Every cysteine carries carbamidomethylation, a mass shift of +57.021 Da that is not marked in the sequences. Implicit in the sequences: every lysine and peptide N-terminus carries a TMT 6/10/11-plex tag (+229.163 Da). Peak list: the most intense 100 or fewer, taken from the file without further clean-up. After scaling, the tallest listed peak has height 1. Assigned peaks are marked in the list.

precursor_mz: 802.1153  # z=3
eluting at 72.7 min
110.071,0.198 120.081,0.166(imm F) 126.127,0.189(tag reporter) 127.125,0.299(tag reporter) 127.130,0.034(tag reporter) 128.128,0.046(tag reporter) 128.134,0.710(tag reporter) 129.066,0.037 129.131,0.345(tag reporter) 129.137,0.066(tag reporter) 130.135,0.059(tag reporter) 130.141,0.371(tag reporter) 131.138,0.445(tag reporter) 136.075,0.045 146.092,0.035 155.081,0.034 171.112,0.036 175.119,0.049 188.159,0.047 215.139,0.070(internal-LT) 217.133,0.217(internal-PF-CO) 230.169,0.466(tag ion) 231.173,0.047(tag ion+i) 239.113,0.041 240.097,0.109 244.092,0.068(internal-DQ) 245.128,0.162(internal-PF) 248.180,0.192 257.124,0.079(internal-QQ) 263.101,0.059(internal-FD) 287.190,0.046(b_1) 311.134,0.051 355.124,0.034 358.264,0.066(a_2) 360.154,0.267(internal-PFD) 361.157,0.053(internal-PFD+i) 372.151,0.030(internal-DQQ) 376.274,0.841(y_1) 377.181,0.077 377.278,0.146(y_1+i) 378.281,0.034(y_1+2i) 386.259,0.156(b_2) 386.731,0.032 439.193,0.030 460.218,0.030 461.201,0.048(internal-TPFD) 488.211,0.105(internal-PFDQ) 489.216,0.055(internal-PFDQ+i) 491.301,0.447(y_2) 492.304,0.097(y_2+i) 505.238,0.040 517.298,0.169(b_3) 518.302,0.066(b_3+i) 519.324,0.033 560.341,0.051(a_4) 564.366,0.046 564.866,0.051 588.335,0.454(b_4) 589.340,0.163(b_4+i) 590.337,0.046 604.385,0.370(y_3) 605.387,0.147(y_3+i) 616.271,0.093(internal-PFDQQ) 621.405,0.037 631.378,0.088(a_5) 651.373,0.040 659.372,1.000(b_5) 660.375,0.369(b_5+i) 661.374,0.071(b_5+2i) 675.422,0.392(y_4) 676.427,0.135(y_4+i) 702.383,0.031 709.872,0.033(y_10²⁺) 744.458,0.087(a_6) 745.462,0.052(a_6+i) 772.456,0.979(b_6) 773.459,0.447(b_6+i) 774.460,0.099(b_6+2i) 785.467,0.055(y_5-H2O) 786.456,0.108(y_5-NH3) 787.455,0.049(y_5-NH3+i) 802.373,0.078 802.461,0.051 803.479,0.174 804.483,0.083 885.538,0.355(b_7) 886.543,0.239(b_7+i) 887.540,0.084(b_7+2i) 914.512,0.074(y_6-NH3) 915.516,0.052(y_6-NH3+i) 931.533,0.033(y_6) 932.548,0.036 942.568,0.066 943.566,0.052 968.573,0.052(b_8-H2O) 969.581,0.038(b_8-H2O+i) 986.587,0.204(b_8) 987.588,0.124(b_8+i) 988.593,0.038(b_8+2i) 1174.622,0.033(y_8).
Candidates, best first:
  GVMAALLTPFDQQQALDK (99%)
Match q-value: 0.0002
Measured neutral mass: 2403.324 Da
Residues the ladder does not order: P9-F10, D11-Q12

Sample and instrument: Protease: trypsin.